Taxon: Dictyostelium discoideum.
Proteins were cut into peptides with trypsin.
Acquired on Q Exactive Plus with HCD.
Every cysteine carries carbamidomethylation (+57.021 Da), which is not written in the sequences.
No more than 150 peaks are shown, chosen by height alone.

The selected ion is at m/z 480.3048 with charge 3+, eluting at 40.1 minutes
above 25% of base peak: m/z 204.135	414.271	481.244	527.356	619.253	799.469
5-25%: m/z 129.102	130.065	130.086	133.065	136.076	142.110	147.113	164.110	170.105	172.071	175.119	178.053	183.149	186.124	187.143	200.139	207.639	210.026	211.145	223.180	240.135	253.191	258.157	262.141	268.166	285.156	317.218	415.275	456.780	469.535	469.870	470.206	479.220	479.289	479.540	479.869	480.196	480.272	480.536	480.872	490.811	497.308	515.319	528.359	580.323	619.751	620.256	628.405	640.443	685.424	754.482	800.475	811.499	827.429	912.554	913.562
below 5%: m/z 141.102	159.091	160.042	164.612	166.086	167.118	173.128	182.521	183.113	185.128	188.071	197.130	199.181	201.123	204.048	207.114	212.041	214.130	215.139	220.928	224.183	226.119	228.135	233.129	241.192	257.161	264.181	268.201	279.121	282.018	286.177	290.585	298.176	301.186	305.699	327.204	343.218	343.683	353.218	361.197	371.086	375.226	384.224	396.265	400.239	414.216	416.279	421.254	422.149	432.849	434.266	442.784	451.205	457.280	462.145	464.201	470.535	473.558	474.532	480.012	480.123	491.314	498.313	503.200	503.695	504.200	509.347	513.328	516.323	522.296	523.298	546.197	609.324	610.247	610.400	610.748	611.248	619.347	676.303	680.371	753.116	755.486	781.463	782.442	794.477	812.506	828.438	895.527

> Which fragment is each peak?
147.11 y1 +K
204.14 y2 +G
317.22 y3 +I
527.36 y5 +LP
264.18 y5^2
640.44 y6 +I
754.48 y7 +N
811.50 y8 +G
200.14 b2 +KA
301.19 b3 +T
414.27 b4 +L
207.64 b4^2
515.32 b5 +T
628.41 b6 +I
685.42 b7 +G
343.22 b7^2
799.47 b8 +N
400.24 b8^2
912.55 b9 +I
456.78 b9^2
129.10 y1-H2O
130.09 y1-NH3
186.12 y2-H2O
794.48 y8-NH3
183.11 b2-NH3
396.27 b4-H2O
497.31 b5-H2O
305.70 b6-H2O^2
781.46 b8-H2O
782.44 b8-NH3
895.53 b9-NH3
172.07 int(GN)
183.15 int(LP-CO)
187.14 int(TL-CO)
197.13 int(TL-H2O)
211.15 int(LP)
215.14 int(TL)
228.14 int(NI)
268.17 int(PIG)
285.16 int(IGN)
286.18 int(ATL)
415.28 b4 13C
416.28 b4 13C2
457.28 b9^2 13C
498.31 b5-H2O 13C
516.32 b5 13C
528.36 y5 13C
755.49 y7 13C
800.48 b8 13C
812.51 y8 13C
913.56 b9 13C

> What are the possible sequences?
KATLTIGNILPIGK
Conf.: 99%

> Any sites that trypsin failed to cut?
Yes; the enzyme missed 1, after K1.

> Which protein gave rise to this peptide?
Large ribosomal subunit protein uL2 (rpl8, P13023), residues 94 to 107.

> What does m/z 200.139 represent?
m/z 200.139 is identified as b2, representing the first 2 residues (KA), charge 1+.